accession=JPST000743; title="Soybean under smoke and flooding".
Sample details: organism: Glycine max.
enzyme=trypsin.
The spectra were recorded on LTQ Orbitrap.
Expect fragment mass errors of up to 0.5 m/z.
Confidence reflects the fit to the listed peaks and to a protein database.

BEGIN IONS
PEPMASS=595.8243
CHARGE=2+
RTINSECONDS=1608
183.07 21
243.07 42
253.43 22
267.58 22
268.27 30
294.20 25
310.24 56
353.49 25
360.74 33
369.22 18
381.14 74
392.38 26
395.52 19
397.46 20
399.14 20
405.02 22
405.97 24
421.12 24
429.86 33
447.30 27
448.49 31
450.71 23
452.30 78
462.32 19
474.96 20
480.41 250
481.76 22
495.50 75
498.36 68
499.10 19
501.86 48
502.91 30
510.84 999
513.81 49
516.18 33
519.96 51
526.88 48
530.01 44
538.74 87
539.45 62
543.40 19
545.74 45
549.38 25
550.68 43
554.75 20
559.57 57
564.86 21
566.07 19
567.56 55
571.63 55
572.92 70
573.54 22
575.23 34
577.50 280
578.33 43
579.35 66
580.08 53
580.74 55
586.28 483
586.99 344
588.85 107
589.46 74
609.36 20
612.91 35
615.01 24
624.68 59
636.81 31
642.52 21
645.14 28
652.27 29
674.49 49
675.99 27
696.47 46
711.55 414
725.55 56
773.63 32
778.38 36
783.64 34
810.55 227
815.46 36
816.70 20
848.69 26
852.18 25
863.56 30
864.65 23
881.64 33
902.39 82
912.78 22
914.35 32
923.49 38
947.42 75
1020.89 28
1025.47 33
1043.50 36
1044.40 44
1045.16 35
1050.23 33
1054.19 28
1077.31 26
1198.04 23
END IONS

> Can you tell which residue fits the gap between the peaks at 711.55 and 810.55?
They sit 99.00 apart, and that matches valine (V) (residue mass 99.07).

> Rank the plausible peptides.
LGPIVSEGQYK
Confidence in the match: confident

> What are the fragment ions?
y9^2 = 510.84; y6 = 711.55; parent-H2O^2 = 586.99; b5 = 480.41; y7 = 810.55; y4 = 495.50; y2 = 310.24; b6 = 567.56; b7 = 696.47; b9 = 881.64; b3 = 268.27; b9-H2O = 863.56; a4 = 353.49

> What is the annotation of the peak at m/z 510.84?
m/z 510.84 corresponds to y9^2, i.e. the last 9 residues (PIVSEGQYK), charge 2+.

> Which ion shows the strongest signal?
The peak at m/z 510.84 is assigned to y9^2, which represents the last 9 residues (PIVSEGQYK), charge 2+.